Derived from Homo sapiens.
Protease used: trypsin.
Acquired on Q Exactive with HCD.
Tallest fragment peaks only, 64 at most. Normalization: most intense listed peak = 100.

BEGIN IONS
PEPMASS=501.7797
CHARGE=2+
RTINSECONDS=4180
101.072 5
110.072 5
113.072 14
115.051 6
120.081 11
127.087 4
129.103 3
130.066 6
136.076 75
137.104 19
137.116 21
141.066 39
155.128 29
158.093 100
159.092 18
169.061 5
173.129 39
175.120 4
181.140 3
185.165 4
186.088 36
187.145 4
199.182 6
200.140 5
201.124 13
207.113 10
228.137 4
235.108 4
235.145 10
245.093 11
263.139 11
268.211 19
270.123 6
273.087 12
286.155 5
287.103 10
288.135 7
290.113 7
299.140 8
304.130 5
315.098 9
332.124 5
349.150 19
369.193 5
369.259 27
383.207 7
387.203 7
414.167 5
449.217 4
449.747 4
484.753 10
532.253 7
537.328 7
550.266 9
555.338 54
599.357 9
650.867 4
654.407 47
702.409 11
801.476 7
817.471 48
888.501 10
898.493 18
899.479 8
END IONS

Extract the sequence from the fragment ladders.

Converting the precursor at m/z 501.7797 (2+) to neutral mass gives 1001.545 Da.

y series, C-terminal residue first, counted from water plus a proton (19.018):
y1 155.128: +136.110 = K(+8.01)
y2 268.211: +113.083 = L/I
y3 369.259: +101.048 = T
y4 555.338: +186.079 = W
y5 654.407: +99.069 = V
y6 817.471: +163.064 = Y
y7 888.501: +71.030 = A
Difference between MH+ and the last y ion: 114.05 = N

The b-ion series, read from the N-terminus, with a start of 1.007 (one proton):
b2 186.088: +185.081 = possibly A + N, or G + Q (order not shown)
b3 349.150: +163.062 = Y

Matched to NAYVWTLK(+8), 1001.543 Da calc. The ladders do not distinguish L from I.

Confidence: very strong
Fragment assignments:
ion	m/z
y1 +K(+8)	155.128
y2 +L	268.211
y3 +T	369.259
y4 +W	555.338
y5 +V	654.407
y6 +Y	817.471
y7 +A	888.501
b2 +NA	186.088
b3 +Y	349.150
y1-H2O	137.116
y4-H2O	537.328
b2-NH3	169.061
b3-NH3	332.124
a2	158.093
internal-AY-CO	207.113
internal-AY	235.108
internal-YV-CO	235.145
internal-YV	263.139
internal-WT-H2O	270.123
internal-VW	286.155
internal-WT	288.135
internal-VWT-H2O	369.193
internal-VWT	387.203
internal-YVW	449.217
internal-YVWT	550.266
Y immonium	136.076
W immonium	159.092